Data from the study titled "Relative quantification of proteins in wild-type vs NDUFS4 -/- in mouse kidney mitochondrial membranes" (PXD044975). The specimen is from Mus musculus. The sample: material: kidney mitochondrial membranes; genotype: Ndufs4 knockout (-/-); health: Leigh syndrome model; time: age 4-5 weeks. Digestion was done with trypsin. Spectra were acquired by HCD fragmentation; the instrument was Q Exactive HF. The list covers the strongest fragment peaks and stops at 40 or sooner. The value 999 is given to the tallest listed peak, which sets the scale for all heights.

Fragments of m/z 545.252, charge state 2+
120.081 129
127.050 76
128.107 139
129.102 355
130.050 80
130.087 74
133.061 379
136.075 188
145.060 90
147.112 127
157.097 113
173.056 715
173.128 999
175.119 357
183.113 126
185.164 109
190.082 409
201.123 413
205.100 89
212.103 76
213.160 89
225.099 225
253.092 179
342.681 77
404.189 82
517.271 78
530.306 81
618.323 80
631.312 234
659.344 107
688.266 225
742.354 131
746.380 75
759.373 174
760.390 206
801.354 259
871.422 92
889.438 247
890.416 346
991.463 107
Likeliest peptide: SHGQDYLVGN
Est. probability: 99%
Molecular formula: C46H68N14O17
Calculated mass: 1088.4887 Da
Backbone bonds with an ion: 5 of 9
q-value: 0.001
Observed mass: 1088.489 Da
Order taken from the database: S1-H2, G3-Y6
Interpreted peaks:
133.061	y1
190.082	y2
225.099	b2
688.266	b6
801.354	b7
173.056	y2-NH3
136.075	imm(Y)